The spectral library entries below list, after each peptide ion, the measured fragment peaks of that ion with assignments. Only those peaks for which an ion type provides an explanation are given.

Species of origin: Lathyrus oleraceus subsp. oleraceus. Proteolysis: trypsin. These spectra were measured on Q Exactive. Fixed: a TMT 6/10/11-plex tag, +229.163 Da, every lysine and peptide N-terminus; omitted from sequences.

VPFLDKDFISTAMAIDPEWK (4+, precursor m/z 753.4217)
120.081	186	imm(F)
159.092	66	imm(W)
175.090	35	int AM-28
199.108	150	int PE-28
201.123	25	int IS
203.085	43	int AM
227.102	129	int PE
229.118	43	int LD
230.170	802	intact tag
245.128	28	int PF
273.168	31	y2-17(2+)
301.243	387	a1
329.238	474	b1
342.130	46	int DPE
376.276	517	y1
394.729	145	y4(2+)
426.291	34	b2
473.294	44	int DK
562.355	614	y2
573.360	203	b3
588.319	42	int DKD
673.387	56	y3-18
691.397	245	y3
701.403	39	int LDKD
788.451	637	y4
830.496	34	int PFLDK
903.477	71	y5
945.526	140	int PFLDKD
1273.755	999	b7
1392.827	101	a8
1420.824	787	b8
1533.910	259	b9
1620.936	97	b10
1703.978	277	b11-18
1721.987	250	b11
1775.017	127	b12-18
1793.033	339	b12
1924.058	131	b13
Confidence in the match: 99%

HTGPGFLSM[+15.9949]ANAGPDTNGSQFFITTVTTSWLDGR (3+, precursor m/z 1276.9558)
110.071	73	imm(H)
112.087	46	imm(R-17)
120.081	218	imm(F)
155.081	100	int GP
159.092	89	imm(W)
172.071	47	int NG
175.119	140	y1
185.092	49	int PD-28
198.087	63	int TN-18
201.123	70	int LS
203.103	43	int TT
213.087	169	int PD
215.114	106	y2-17
216.098	107	int TN
230.170	437	intact tag
232.140	967	y2
235.074	47	int SM[+15.9949]
270.108	160	int GPD
273.119	93	int TNG
286.139	47	int LDG
295.144	75	int FF
296.124	90	int PDT-18
302.148	38	int PGF
313.151	68	int TGPG
314.134	63	int PDT
339.234	182	a1
340.189	75	b5(2+)
347.167	134	y3
363.166	57	int SQF
367.228	430	b1
413.724	237	b6(2+)
460.252	108	y4
468.276	181	b2
470.266	178	b7(2+)
485.201	57	int PDTNG
507.291	55	b3-18
513.782	79	b8(2+)
525.298	316	b3
587.300	76	b9(2+)
646.328	74	y5
679.373	215	b5
733.362	145	y6
798.445	999	a6
826.440	604	b6
834.413	122	y7
911.531	80	a7
935.454	299	y8
939.523	210	b7
998.561	77	a8
1008.547	420	b8-18
1026.562	84	b8
1034.529	260	y9
1109.589	102	b9-64
1135.573	104	y10
1236.620	256	y11
1294.677	140	b11-64
1349.704	139	y12
Confidence in the match: 99%